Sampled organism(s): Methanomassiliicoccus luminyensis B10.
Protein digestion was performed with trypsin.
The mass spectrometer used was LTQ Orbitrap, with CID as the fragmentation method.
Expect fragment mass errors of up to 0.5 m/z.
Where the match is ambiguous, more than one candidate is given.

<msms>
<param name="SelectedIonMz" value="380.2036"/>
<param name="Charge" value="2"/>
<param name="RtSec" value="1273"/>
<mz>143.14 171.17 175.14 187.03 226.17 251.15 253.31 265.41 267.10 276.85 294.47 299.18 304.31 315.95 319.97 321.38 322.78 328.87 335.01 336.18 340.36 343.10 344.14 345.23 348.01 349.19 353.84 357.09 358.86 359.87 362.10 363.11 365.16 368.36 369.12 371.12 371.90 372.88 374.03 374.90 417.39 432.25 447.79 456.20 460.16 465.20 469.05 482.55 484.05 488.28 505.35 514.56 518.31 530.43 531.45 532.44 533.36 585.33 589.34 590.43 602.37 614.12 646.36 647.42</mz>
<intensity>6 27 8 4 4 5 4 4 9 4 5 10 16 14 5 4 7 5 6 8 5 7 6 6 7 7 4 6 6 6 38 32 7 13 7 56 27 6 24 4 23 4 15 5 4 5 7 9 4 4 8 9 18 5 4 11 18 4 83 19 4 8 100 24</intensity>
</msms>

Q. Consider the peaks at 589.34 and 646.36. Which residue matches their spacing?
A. Taking the difference yields 57.02, in agreement with glycine (G), residue mass 57.02.

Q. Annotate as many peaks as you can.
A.
y1: 175.14
y2: 304.31
y3: 417.39
y4: 532.44
y5: 589.34
y6: 646.36
b2: 171.17
b6: 585.33
a2: 143.14
parent-H2O++: 371.12
y5 isotope: 590.43
y6 isotope: 647.42

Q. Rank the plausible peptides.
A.
1. LGGDIER (secure)

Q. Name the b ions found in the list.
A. b2 and b6.